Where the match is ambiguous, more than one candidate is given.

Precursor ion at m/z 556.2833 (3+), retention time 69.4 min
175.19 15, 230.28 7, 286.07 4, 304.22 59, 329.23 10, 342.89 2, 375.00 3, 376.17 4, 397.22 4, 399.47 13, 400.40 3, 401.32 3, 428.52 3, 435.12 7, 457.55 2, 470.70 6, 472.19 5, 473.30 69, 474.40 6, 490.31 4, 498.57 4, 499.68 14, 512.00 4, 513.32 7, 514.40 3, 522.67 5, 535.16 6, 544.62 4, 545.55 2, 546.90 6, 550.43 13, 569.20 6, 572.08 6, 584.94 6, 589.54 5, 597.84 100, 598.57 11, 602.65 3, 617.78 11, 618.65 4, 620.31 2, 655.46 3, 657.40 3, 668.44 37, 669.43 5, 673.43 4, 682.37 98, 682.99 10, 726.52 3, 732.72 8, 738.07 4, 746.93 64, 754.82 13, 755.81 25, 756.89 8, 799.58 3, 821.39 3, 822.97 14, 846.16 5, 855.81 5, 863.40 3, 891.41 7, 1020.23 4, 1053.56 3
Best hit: [TMT6plex]-QDVLNWLNEER, carrying a sodium ion in place of a proton (+21.982 Da) at an undetermined site
Certainty: 90%
Protein match: Serine/threonine-protein phosphatase 6 regulatory subunit 3 (Ppp6r3, Q922D4)
Species: Mus musculus
Measured neutral mass: 1665.828 Da
Fragment annotation:
m/z 175.19: y1
m/z 304.22: y2
m/z 473.30: b2
m/z 474.40: b2 isotope
m/z 569.20: y4
m/z 597.84: y9++
m/z 655.46: y10++
m/z 668.44: b4-NH3
m/z 669.43: b4-NH3 isotope
m/z 673.43: b9-H2O++
m/z 682.37: y5 or b9++
m/z 746.93: b10++
m/z 799.58: b5

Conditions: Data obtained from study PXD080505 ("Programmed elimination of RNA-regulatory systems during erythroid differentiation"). The study covers Homo sapiens and Mus musculus. Sample conditions: material: sorted blood reticulocytes; method: TMT multiplexed, SPS-MS3 with FAIMS; fraction: BPRP fraction 07. Digestion protease: trypsin. Ion dissociation was performed by CID. MS2 resolution: low (0.5 m/z tolerance).